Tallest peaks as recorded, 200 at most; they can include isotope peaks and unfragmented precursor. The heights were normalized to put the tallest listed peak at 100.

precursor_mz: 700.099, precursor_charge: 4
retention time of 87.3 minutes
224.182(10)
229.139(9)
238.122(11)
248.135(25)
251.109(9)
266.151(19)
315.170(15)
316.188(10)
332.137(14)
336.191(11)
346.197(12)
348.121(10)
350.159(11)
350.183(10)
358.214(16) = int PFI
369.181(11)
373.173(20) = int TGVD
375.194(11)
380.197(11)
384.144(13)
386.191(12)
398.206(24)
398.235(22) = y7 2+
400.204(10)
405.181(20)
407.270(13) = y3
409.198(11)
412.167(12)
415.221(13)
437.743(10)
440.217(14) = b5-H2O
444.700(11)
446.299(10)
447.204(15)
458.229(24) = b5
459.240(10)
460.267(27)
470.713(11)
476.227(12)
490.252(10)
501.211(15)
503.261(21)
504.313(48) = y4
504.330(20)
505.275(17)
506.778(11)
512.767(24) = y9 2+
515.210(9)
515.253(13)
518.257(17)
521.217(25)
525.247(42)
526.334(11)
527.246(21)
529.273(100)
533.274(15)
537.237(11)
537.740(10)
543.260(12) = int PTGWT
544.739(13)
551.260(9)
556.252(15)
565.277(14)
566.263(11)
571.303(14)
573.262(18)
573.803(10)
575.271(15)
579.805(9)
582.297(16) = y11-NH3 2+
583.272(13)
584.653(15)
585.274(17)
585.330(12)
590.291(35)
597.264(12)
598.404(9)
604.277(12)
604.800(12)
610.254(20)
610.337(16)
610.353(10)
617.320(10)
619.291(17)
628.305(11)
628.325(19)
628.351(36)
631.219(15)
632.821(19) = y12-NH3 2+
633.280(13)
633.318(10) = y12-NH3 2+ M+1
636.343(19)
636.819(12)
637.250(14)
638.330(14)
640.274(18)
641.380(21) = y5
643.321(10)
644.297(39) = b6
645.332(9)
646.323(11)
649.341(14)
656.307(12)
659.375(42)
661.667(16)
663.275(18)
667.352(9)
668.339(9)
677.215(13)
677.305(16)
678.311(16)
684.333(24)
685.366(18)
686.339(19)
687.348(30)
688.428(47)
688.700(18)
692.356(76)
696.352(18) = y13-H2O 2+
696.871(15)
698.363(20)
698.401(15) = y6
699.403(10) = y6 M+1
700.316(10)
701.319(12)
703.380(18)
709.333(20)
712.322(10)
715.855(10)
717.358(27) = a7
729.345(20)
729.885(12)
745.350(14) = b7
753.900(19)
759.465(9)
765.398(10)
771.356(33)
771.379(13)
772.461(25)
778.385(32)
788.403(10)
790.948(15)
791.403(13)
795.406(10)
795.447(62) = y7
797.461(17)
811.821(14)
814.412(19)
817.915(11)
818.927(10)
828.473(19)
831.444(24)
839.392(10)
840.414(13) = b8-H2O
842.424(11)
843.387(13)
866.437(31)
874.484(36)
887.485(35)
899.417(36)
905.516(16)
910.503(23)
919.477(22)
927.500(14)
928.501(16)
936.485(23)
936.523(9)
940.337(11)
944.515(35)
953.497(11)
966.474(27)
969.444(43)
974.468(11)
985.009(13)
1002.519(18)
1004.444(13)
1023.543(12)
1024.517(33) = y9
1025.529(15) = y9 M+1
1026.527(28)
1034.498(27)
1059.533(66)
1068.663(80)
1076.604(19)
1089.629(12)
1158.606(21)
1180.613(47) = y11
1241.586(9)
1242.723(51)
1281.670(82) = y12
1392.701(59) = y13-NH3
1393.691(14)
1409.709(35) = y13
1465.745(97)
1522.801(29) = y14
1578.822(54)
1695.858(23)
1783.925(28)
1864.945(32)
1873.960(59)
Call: TTPTGWTLDQC(+71.04)IQTGVDNPGHPFIK - 90%
Modified residues: propionamide on C11; Formula: C124H189N33O39S; Calculated mass: 2796.3541 Da; Species: Homo sapiens; Neutral mass: 2796.367 Da; Residues whose order the peaks leave open: T1-G5, L8-C11, G15-V16, D17-N18, F23-K25

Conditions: The sample material stems from Homo sapiens. Experimental condition: material: cerebral cortex; clinical group: Alzheimer disease; extract: sarkosyl-insoluble fraction. Digest: trypsin. Measurements were performed with timsTOF Pro as the instrument.